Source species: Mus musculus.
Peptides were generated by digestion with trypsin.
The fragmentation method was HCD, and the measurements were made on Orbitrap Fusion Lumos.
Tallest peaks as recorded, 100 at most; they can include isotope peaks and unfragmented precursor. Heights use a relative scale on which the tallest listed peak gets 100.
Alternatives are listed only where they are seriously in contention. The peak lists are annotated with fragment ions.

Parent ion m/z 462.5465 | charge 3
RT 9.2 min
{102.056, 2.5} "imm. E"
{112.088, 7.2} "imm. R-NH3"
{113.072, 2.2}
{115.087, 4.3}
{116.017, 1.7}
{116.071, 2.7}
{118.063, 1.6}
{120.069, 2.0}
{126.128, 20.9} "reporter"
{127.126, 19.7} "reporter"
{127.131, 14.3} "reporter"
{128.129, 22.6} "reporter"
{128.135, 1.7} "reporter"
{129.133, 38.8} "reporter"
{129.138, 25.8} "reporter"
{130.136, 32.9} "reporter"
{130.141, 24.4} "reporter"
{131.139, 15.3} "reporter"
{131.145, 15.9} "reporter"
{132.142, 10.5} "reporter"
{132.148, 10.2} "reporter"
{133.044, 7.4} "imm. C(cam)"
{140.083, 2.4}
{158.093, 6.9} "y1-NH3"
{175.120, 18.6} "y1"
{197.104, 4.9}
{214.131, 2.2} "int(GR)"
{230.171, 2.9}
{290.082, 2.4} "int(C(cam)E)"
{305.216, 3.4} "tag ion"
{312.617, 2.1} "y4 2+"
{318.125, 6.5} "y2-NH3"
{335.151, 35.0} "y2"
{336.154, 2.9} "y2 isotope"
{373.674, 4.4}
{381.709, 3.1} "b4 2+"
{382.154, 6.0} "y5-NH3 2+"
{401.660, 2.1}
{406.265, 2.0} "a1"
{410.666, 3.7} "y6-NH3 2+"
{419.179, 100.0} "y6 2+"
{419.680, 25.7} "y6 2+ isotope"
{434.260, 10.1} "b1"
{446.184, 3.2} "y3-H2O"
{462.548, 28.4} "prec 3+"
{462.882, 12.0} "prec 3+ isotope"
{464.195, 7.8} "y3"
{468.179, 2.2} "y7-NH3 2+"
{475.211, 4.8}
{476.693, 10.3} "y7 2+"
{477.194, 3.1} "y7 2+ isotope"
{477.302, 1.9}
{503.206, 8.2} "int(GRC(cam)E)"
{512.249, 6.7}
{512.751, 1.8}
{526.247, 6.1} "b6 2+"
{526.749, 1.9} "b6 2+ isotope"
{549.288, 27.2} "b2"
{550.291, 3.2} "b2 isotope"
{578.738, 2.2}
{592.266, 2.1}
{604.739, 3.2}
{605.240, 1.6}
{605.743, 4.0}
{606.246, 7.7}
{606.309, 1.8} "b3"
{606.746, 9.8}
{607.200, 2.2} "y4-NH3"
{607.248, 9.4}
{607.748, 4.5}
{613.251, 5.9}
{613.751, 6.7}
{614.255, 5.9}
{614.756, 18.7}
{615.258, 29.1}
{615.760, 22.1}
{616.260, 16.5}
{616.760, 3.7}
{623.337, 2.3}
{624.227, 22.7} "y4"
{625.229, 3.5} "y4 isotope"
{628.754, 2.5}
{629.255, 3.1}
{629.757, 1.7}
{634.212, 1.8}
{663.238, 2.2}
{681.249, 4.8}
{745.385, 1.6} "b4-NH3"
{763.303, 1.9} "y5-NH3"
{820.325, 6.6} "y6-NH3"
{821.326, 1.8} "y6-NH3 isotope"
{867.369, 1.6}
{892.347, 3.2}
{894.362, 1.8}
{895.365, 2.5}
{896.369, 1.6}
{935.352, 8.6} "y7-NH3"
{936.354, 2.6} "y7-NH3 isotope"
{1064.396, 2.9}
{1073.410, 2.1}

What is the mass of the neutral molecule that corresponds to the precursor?
Using (m/z − 1.00728) × 3, the mass is 1384.618 Da.

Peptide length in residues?
Residue count: 8.

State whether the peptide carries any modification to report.
Yes, the peptide has a TMTpro tag on the N-terminus, carbamidomethylation on C5 and carbamidomethylation on C7.

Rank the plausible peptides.
(tmtpro)-EDGRC(cam)EC(cam)R - 0.99

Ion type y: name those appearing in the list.
y1, y2, y3, y4, y6 and y7.

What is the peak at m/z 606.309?
For m/z 606.309, the assignment is b3: the first 3 residues (EDG), charge 1+.

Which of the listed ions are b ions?
b1, b2, b3, b4 and b6.

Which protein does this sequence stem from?
Laminin subunit gamma-1 (Lamc1, F8VQJ3), residues 995 to 1002.